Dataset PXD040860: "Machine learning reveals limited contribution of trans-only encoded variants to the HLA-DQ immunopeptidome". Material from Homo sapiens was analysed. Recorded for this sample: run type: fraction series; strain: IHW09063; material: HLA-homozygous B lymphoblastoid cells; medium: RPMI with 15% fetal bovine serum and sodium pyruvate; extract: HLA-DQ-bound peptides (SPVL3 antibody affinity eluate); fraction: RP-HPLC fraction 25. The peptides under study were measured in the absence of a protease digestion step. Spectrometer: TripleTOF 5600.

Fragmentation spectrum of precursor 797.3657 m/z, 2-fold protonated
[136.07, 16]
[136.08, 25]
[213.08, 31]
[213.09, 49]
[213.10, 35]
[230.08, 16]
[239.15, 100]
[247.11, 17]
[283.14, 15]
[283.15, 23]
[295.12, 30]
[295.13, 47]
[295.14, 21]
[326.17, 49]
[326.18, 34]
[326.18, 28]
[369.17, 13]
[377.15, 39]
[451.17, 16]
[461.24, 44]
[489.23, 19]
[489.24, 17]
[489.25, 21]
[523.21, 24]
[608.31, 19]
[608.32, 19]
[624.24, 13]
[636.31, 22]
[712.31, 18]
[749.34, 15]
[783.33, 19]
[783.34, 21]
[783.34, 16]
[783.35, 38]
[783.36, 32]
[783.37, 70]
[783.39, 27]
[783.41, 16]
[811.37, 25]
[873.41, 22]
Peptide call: FNDYTAVPDLYFE
Chance of being right: 0.90
Formula: C76H100N14O24 | Backbone bonds with an ion: 3 of 12 | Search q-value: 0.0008 | Order not shown by the fragments: F1-D3, Y4-V7, P8-Y11, F12-E13
Fragment annotation:
mz,ion
783.37,a7
295.13,y2
377.15,b3
783.36,y6
811.37,b7
136.07,imm. Y